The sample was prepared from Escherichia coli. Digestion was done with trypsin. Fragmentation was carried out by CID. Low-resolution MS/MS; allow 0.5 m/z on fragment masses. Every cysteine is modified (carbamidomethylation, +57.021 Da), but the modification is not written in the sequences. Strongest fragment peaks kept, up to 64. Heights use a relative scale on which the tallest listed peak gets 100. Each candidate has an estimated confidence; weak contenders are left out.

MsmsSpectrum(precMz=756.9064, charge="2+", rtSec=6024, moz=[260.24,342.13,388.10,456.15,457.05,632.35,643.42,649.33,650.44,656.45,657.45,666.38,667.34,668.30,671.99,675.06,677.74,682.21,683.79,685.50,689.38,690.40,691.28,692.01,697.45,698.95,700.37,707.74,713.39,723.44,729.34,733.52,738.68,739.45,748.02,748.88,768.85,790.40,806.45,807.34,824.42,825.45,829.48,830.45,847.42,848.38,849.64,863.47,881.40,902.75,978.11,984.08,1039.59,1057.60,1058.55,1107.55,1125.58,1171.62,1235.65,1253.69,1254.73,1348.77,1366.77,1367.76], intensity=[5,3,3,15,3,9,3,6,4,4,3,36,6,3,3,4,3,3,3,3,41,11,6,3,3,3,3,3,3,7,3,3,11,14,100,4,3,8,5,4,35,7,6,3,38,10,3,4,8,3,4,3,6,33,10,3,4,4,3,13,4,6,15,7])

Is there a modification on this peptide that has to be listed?
No, there is none to report.

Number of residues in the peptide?
14 amino acid residues.

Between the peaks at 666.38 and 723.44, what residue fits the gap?
Difference 57.06, in line with glycine (G) (residue mass 57.02).

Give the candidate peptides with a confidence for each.
#1 LDLNPIGTGPFQLQ	0.99

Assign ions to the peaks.
260.24 y2; 342.13 b3; 388.10 y3; 456.15 b4; 457.05 b4 isotope; 632.35 y5; 649.33 b6-NH3; 666.38 b6; 667.34 b6 isotope; 689.38 y6; 690.40 y6 isotope; 723.44 b7; 748.02 parent-H2O++; 790.40 y7; 806.45 b8-H2O; 824.42 b8; 825.45 b8 isotope; 829.48 y8-H2O; 847.42 y8; 848.38 y8 isotope; 863.47 b9-H2O; 881.40 b9; 1039.59 y10-H2O; 1057.60 y10; 1058.55 y10 isotope; 1107.55 b11-H2O; 1125.58 b11; 1171.62 y11; 1235.65 b12-H2O; 1253.69 b12; 1254.73 b12 isotope; 1348.77 b13-H2O; 1366.77 b13; 1367.76 b13 isotope

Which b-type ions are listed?
b3, b4, b6, b7, b8, b9, b11, b12 and b13.

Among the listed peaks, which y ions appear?
y2, y3, y5, y6, y7, y8, y10 and y11.

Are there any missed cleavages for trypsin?
No missed cleavages.

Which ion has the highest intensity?
The ion at m/z 748.02 is parent-H2O++, corresponding to the whole peptide after loss of water.